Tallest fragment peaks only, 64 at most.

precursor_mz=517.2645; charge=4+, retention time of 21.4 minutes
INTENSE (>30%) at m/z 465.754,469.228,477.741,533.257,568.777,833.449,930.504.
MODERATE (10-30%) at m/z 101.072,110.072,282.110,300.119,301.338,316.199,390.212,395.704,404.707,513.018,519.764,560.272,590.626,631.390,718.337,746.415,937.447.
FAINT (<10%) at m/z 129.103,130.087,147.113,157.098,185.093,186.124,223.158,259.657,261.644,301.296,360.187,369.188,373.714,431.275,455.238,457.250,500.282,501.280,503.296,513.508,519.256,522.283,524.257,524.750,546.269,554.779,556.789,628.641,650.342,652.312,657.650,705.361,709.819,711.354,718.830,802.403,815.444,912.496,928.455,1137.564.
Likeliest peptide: HLRDQSAEQAPSDLSQRK (prob. 99%)
Elemental formula: C84H140N30O31; Precursor mass error: -0.6 ppm; Bond coverage: 13 of 17; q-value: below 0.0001; Neutral mass: 2065.029 Da
Fragment annotation: 147.113: y1, 431.275: y3, 259.657: y4(2+), 631.390: y5, 316.199: y5(2+), 746.415: y6, 373.714: y6(2+), 833.449: y7, 930.504: y8, 465.754: y8(2+), 501.280: y9(2+), 522.283: b4, 261.644: b4(2+), 650.342: b5, 369.188: b6(2+), 404.707: b7(2+), 937.447: b8, 469.228: b8(2+), 533.257: b9(2+), 568.777: b10(2+), 718.337: b13(2+), 129.103: y1-H2O, 130.087: y1-NH3, 815.444: y7-H2O, 912.496: y8-H2O, 556.789: y10-NH3(2+), 360.187: b6-H2O(2+), 395.704: b7-H2O(2+), 524.257: b9-H2O(2+), 524.750: b9-NH3(2+), 560.272: b10-NH3(2+), 652.312: b12-NH3(2+), 709.819: b13-NH3(2+), 223.158: a2, 157.098: internal PS-CO, 185.093: internal PS, 282.110: internal PSD-H2O, 300.119: internal PSD, 101.072: immonium Q, 110.072: immonium H

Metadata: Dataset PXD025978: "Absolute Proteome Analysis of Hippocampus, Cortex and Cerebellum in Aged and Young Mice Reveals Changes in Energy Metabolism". Origin (species): Mus musculus. The proteins were cleaved with trypsin. Spectra were recorded on Q Exactive HF using HCD fragmentation.